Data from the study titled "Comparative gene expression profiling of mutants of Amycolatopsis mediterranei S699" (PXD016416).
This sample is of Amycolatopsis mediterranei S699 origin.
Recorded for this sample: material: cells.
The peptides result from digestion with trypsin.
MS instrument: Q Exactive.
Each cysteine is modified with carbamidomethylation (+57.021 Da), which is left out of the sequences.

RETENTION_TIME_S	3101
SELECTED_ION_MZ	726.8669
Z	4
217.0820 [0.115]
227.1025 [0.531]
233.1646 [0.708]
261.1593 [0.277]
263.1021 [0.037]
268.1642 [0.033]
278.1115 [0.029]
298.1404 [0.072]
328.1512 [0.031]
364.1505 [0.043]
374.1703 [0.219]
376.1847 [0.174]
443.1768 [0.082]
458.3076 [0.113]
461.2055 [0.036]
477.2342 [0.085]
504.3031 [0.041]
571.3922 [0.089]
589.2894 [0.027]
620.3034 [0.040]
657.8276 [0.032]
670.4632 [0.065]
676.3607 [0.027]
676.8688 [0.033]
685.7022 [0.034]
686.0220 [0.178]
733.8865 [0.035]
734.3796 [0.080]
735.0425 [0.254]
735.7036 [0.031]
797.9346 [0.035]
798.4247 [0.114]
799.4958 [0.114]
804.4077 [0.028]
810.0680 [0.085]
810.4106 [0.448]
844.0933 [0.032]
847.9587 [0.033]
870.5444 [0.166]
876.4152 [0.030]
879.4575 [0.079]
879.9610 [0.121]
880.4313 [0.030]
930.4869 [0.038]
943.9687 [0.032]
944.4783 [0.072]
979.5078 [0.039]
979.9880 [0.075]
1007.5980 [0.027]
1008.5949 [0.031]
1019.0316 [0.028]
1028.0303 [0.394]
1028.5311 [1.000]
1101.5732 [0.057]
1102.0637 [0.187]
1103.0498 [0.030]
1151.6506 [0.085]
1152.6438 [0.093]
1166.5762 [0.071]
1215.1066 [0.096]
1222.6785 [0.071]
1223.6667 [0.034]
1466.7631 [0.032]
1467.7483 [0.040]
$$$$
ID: LFDTPEFPAEYKDEAGSHAEVLGLLR (0.99)
PTMs: none; Calculated monoisotopic mass: 2903.4341 Da; Matched intensity: 49%; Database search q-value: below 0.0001; Protein's organism: Amycolatopsis mediterranei; Neutral mass: 2903.438 Da; Order not fixed by the main ion series: L1-F2, P5-E6, G16-S17, G23-R26
Ions assigned:
233.1646,a2
1028.0303,y19++
261.1593,b2
374.1703,internal PEF
376.1847,b3
870.5444,y8
879.9610,y16++ isotope
799.4958,y7
458.3076,y4
1152.6438,y11 isotope
571.3922,y5
1151.6506,y11
810.0680,y22+++
477.2342,b4
443.1768,internal DTPE
879.4575,y16++
298.1404,internal PAE
1222.6785,y12
670.4632,y6
1101.5732,y20++
364.1505,internal FDT
504.3031,y9++
979.5078,y18++
461.2055,internal FDTP
733.8865,y14++
797.9346,y15++
676.8688,y13++ isotope
943.9687,y17++
1466.7631,y14
1008.5949,y9 isotope
328.1512,internal TPE
1019.0316,y19-H2O++
1007.5980,y9
676.3607,y13++